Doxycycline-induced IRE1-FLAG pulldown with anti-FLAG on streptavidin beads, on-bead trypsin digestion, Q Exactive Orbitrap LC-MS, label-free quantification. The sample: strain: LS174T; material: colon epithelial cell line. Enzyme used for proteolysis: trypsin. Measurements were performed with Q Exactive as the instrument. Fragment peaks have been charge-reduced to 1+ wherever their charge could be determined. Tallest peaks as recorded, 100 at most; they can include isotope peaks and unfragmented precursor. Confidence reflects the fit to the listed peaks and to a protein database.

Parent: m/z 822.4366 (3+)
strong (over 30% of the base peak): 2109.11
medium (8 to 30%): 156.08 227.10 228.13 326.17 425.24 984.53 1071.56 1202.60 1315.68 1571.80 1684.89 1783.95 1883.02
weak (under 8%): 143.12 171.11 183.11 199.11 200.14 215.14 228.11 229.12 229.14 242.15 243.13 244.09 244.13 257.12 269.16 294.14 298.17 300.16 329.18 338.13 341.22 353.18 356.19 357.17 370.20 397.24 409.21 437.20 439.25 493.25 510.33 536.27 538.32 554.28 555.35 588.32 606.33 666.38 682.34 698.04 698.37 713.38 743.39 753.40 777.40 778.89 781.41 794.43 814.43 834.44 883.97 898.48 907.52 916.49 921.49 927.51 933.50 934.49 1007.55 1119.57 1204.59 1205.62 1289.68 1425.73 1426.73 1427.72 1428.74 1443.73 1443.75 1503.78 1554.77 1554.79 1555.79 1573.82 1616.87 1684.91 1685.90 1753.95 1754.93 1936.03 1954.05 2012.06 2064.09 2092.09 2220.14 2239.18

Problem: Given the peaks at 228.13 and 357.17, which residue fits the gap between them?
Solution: A residue mass of 129.04, that of glutamate (E), matches the observed gap of 129.04.

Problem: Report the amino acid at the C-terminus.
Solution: It is histidine (H).

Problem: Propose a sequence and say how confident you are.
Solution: GGLEPEVVLQQLMSGLAHLHSLH
Posterior probability: 0.99

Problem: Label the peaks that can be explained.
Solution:
156.08 → y1
269.16 → y2
356.19 → y3
493.25 → y4
606.33 → y5
743.39 → y6
814.43 → y7
927.51 → y8
984.53 → y9
1071.56 → y10
1202.60 → y11
1315.68 → y12
1443.75 → y13
1571.80 → y14
1684.89 → y15
1783.95 → y16
1883.02 → y17
2012.06 → y18
2109.11 → y19
1119.57 → y20++
228.13 → b3
357.17 → b4
682.34 → b7
781.41 → b8
588.32 → y5-H2O
1425.73 → y13-H2O
1426.73 → y13-NH3
1554.79 → y14-NH3
777.40 → y14-H2O++
834.44 → y15-NH3++
883.97 → y16-NH3++
933.50 → y17-NH3++
2220.14 → y20-H2O
2092.09 → b20-H2O
200.14 → a3
329.18 → a4
143.12 → internal-GL-CO
171.11 → internal-GL
199.11 → internal-EP-CO
215.14 → internal-LE-CO
227.10 → internal-EP
229.12 → internal-EV
242.15 → internal-LQ
243.13 → internal-LE
257.12 → internal-QQ
300.16 → internal-GLE
326.17 → internal-PEV
341.22 → internal-VLQ
370.20 → internal-LQQ
425.24 → internal-PEVV
538.32 → internal-PEVVL
666.38 → internal-PEVVLQ
228.11 → internal-EP 13C
229.14 → b3 13C
244.13 → internal-LE 13C
1555.79 → y14-NH3 13C
1685.90 → y15 13C

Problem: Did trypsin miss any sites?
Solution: It has none.

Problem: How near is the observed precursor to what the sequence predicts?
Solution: The deviation from the calculated m/z of 822.4372 is -0.7 ppm.

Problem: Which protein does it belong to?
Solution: Serine/threonine-protein kinase/endoribonuclease IRE2 (ERN2, Q76MJ5), residues 610 to 632.

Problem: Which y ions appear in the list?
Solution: y1, y2, y3, y4, y5, y6, y7, y8, y9, y10, y11, y12, y13, y14, y15, y16, y17, y18, y19 and y20.